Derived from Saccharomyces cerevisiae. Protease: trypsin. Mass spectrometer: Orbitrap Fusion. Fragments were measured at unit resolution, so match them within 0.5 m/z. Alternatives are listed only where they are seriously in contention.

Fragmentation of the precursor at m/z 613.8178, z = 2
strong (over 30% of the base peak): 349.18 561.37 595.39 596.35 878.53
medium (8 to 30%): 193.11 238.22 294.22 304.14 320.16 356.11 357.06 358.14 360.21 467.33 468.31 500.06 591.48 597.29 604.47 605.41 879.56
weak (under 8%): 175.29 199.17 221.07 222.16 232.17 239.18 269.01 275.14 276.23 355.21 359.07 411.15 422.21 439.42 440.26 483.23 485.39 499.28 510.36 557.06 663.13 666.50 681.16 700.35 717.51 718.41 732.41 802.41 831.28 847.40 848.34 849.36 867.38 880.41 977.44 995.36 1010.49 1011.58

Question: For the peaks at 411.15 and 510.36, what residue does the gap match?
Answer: The residue mass of valine (V) is 99.07, which matches the gap of 99.21.

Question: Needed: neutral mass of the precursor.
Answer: By the relation M = (m/z − 1.00728) × 2, M is 1225.621 Da.

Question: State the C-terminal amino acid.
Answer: Arginine (R).

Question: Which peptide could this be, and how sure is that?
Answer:
* (cam)-YQPDGVVVHR [0.90]

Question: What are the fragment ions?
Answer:
m/z 878.53: y8
m/z 561.37: b4
m/z 349.18: b2
m/z 879.56: y8 iso1
m/z 193.11: a1
m/z 591.48: y5-H2O
m/z 294.22: y2-H2O
m/z 666.50: y6
m/z 221.07: b1
m/z 510.36: y4
m/z 411.15: y3